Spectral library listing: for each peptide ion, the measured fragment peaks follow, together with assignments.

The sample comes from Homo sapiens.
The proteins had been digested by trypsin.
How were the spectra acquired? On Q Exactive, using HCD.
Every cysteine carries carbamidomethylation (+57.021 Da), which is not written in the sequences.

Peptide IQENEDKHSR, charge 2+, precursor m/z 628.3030
(1014.458;100) = y8+
(563.251;58) = y9-NH3++
(571.761;51) = y9++
(242.149;40) = b2+
(619.296;30) = precursor-H2O++
(131.118;18)
(610.783;18)
(507.733;17) = y8++
(642.329;17) = y5+
(399.208;15) = y3+
(885.406;15) = y7+
(527.305;15) = y4+
(371.189;13) = b3+
(262.150;13) = y2+
(225.122;13) = b2-NH3+
(1015.474;12)
(562.754;12) = y9-H2O++
(771.385;11)
(498.726;10) = y8-H2O++
(346.730;9)
Confidence in the match: 99%

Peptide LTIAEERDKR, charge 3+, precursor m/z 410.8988
(86.097;100) = imm(L/I)
(508.778;98) = y8++
(559.301;90) = y9++
(303.213;82) = y2+
(187.144;39) = a2+
(452.235;33) = y7++
(714.340;28)
(815.389;28)
(175.119;22) = y1+
(215.139;22) = b2+
(564.293;16)
(142.123;15)
(213.123;12)
(129.102;11)
(110.071;10)
(601.257;10)
(352.195;9) = y5++
(152.107;8)
(169.134;7)
(197.128;6) = b2-H2O+
(550.795;6)
(842.436;5)
(147.113;4)
(825.372;4)
(416.716;4) = y6++
(500.265;4) = y8-NH3++
(550.299;4) = y9-H2O++
(130.086;4)
(682.322;4)
(125.108;4)
(401.178;4) = int(ERD)
(502.770;3)
(201.123;3)
(210.025;3)
(943.487;3)
(594.256;3)
(102.055;3) = imm(E)
(886.441;3) = y7-NH3+
(443.723;2) = y7-NH3++
(729.348;2)
Confidence in the match: 99%

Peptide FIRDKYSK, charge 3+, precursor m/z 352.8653
(120.081;100) = imm(F)
(129.102;93) = y1-H2O+
(84.081;91) = imm(K-NH3)
(478.277;84)
(577.345;58)
(223.047;41)
(455.260;34) = y7++
(86.097;29) = imm(L/I)
(344.710;28)
(147.113;22) = y1+
(207.052;19)
(398.720;17) = y6++
(233.164;15) = a2+
(446.752;15) = y7-NH3++
(446.256;14) = y7-H2O++
(136.076;14) = imm(Y)
(535.264;14)
(183.149;13)
(130.086;11) = y1-NH3+
(143.118;11)
(234.145;10) = y2+
(347.194;10) = precursor-NH3+++
(205.037;10)
(204.134;10)
(101.108;9) = imm(K)
(464.747;8)
(110.071;8)
(175.119;8)
(397.206;8) = y3+
(513.314;7) = int(IRDK)
(331.208;7)
(211.144;7)
(549.272;6)
(278.676;6)
(457.277;6)
(389.713;6) = y6-H2O++
(323.168;6)
(346.863;6) = precursor-H2O+++
(244.165;6)
(127.087;6)
Confidence in the match: 99%

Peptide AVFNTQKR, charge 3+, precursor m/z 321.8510
(120.081;100) = imm(F)
(143.118;95) = a2+
(72.081;87) = imm(V)
(397.219;71) = y6++
(532.320;31) = y4+
(646.362;28) = y5+
(425.263;20)
(175.119;17) = y1+
(323.684;16) = y5++
(171.113;15) = b2+
(86.097;15)
(191.118;14)
(129.102;13)
(84.081;12) = imm(K-NH3)
(388.708;12) = y6-NH3++
(171.099;12)
(262.118;12) = int(FN)
(173.104;12)
(388.213;11) = y6-H2O++
(629.335;11) = y5-NH3+
(249.099;11)
(219.149;11)
(446.752;10) = y7++
(657.330;10)
(110.072;9)
(217.097;9)
(312.178;8)
(431.272;8) = y3+
(221.104;8)
(147.113;8)
(248.161;8)
(84.045;8) = imm(Q-NH3)
(70.066;8)
(315.172;7) = y5-NH3++
(286.668;6)
(74.061;6) = imm(T)
(245.092;5)
(314.680;5) = y5-H2O++
(130.086;4)
(115.578;4)
Confidence in the match: 99%

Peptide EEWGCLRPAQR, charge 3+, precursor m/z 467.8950
(479.256;100) = y8++
(572.295;70) = y9++
(159.091;46) = imm(W)
(376.190;26)
(450.745;12) = y7++
(471.267;10) = y4+
(231.097;10) = a2+
(370.729;9) = y6++
(241.082;7) = b2-H2O+
(213.087;7)
(195.076;7)
(187.087;6)
(102.055;6) = a1+
(170.060;6)
(629.351;6)
(175.119;5) = y1+
(562.298;5)
(636.816;5) = y10++
(210.025;4)
(555.282;4)
(130.065;4)
(129.102;4)
(668.380;4)
(314.187;4) = y5++
(554.761;4)
(115.087;4)
(627.808;3) = y10-H2O++
(487.245;3) = int(GCLR)
(167.081;3)
(832.438;3)
(132.081;3)
(427.160;3) = b3-H2O+
(259.092;3) = b2+
(594.812;3)
(103.021;3)
(147.113;3)
(563.786;3) = y9-NH3++
(484.183;2) = b4-H2O+
(470.743;2) = y8-NH3++
(333.192;2)
Confidence in the match: 99%

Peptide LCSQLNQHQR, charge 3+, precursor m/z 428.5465
(129.102;100)
(627.320;73)
(585.775;39) = y9++
(505.760;38) = y8++
(512.295;34)
(359.028;30)
(442.240;26)
(131.118;25)
(147.113;24)
(419.730;24)
(682.337;23) = y5+
(795.422;20) = y6+
(378.212;20)
(130.086;17)
(216.097;16)
(490.786;16)
(175.119;15) = y1+
(532.931;14)
(101.071;14) = imm(Q)
(422.573;14)
(230.150;14)
(440.236;13) = y3+
(98.984;12)
(208.953;12)
(577.260;11) = y9-NH3++
(303.177;11) = y2+
(362.197;11)
(274.122;10) = b2+
(285.179;10)
(511.254;10)
(314.164;10)
(294.185;10)
(398.213;9) = y6++
(422.245;9)
(246.127;9) = a2+
(299.681;9)
(504.784;9)
(453.730;9) = y7-NH3++
(375.234;9)
(240.135;8)
Confidence in the match: 99%